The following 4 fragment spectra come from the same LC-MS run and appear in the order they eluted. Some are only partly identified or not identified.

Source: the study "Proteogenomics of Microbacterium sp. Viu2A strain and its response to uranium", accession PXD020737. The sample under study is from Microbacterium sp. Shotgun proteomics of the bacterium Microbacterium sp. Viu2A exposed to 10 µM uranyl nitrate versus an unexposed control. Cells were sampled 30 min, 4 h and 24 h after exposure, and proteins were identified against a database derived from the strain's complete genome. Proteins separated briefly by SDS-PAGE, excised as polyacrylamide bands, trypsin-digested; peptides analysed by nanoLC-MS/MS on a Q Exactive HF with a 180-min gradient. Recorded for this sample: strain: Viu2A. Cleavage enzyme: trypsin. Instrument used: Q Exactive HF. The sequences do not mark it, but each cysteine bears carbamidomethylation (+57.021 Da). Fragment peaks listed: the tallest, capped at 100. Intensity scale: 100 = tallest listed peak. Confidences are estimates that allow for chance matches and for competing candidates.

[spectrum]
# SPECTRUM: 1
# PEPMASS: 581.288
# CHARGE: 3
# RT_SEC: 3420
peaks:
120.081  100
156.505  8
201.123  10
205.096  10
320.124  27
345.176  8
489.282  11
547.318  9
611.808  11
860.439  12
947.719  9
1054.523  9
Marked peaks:
m/z 489.28: y5
m/z 860.44: y8
m/z 1054.52: y10
m/z 611.81: y12^2
m/z 205.10: b2
m/z 320.12: b3
m/z 201.12: int(LS)
m/z 120.08: imm F
Ranked matches:
  FGDLSPAGHEEIAAATR | fairly high
Elemental formula: C75H116N22O26 | Monoisotopic mass: 1740.8431 Da | Share of listed intensity explained: 85% | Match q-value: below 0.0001

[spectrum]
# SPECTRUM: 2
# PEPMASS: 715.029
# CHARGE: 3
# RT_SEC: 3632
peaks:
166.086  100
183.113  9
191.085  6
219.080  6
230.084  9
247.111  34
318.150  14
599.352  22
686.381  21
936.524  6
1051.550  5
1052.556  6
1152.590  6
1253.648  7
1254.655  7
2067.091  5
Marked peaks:
m/z 599.35: y6
m/z 686.38: y7
m/z 936.52: y9
m/z 1051.55: y10
m/z 1152.59: y11
m/z 1253.65: y12
m/z 247.11: b2
m/z 318.15: b3
m/z 183.11: b2-64
m/z 191.09: int(M[Oxidation]A-28)
m/z 219.08: int(M[Oxidation]A)
m/z 1052.56: y10+i
m/z 1254.66: y12+i
Ranked matches:
  VM[Oxidation]ATLGDSVTTDHISPAGNIK | fairly high
Elemental formula: C90H151N25O33S | Monoisotopic mass: 2142.0627 Da | Share of listed intensity explained: 56% | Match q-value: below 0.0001

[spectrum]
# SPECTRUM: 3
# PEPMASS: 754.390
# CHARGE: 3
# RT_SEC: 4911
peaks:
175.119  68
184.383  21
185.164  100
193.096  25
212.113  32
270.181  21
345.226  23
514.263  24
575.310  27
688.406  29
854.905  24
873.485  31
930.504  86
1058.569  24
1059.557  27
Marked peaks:
m/z 175.12: y1
m/z 345.23: y3
m/z 575.31: y5
m/z 688.41: y6
m/z 873.49: y8
m/z 930.50: y9
m/z 1058.57: y10
m/z 270.18: b3
m/z 854.91: y16-18^2
m/z 185.16: a2
Ranked matches:
  LVGAPPGYVGYEQGGQLTEAVR | fairly high
Elemental formula: C101H157N27O32 | Monoisotopic mass: 2260.1488 Da | Share of listed intensity explained: 77% | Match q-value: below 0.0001

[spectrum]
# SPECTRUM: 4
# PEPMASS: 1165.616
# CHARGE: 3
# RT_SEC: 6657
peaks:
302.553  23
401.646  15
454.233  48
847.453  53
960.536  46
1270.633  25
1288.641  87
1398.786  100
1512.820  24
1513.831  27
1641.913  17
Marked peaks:
m/z 847.45: y8
m/z 960.54: y9
m/z 1398.79: y13
m/z 1512.82: y14
m/z 1288.64: b14
m/z 1270.63: b14-18
m/z 454.23: int(NPEL)
m/z 1513.83: y14+i
Ranked matches:
  KTGSGEVTAADISAPAGVEIQNPELVIATLNETAK | low